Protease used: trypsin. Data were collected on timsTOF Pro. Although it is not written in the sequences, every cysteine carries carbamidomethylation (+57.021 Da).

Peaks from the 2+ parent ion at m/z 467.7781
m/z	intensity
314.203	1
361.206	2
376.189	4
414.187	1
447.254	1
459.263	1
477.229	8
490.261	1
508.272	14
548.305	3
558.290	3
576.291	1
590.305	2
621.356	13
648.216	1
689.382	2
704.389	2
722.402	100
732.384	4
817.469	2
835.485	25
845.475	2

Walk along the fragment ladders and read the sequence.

Precursor m/z = 467.7781, charge = 2+, neutral mass = 933.542 Da.

y series, C-terminal end first, starting from the mass of water plus a proton (19.018):
y? 361.206: +342.188 = a gap that fits R + W (order open)
y? 508.272: +147.066 = F
y? 621.356: +113.084 = L/I
y? 722.402: +101.046 = T
y? 835.485: +113.083 = L/I
Subtract the last y ion from the whole peptide (MH+): 99.06 = V

b ladder as read from the N-terminus, with a proton (1.007) as the base:
b? 314.203: +313.196 = residues left unassigned
b? 689.382: +375.179 = residues left unassigned
Last b -> MH+ - H2O (whole peptide): 227.16 = a gap that fits A + R, or K + V (order open)

From b 689.382, y 361.206 and the neutral mass: 115.03 = D

Partial sequence: VLTLFD<gap 227.16>. Any L could be I.

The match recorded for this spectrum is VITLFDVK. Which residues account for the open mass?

Gap 227.16 -> VK (227.163)
The whole peptide comes to 933.554 Da, against 933.542 measured.

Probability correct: 99%
Peak labels: 361.21 (y(3) +DVK), 508.27 (y(4) +F), 621.36 (y(5) +L), 722.40 (y(6) +T), 835.49 (y(7) +I), 314.20 (b(3) +VIT), 689.38 (b(6) +LFD), 490.26 (y(4)-H2O), 704.39 (y(6)-H2O), 817.47 (y(7)-H2O), 459.26 (precursor-NH3^2), 477.23 (internal TLFD)